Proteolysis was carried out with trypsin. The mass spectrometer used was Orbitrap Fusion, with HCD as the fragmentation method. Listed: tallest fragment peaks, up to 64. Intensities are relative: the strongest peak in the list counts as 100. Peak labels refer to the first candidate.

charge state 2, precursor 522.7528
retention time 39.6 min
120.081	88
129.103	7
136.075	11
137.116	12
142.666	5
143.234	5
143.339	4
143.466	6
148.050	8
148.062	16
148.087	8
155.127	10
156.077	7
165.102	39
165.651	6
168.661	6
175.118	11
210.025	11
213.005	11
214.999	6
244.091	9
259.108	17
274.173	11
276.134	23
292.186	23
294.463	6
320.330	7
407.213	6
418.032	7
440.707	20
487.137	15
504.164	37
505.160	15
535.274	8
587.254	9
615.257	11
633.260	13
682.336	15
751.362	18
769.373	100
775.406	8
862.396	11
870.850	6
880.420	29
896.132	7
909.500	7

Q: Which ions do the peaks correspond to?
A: 155.127 y1 +K[Label:13C(6)15N(2)]; 292.186 y2 +H; 407.213 y3 +D; 535.274 y4 +Q; 682.336 y5 +F; 769.373 y6 +S; 276.134 b2 +FQ; 137.116 y1-H2O; 274.173 y2-H2O; 751.362 y6-H2O; 440.707 y7-NH3²⁺; 259.108 b2-NH3; 244.091 internal QD; 120.081 F immonium

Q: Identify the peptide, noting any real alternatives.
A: FQSFQDHK[Label:13C(6)15N(2)] 99%

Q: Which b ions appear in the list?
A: b2.

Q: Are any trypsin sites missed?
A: Zero missed sites.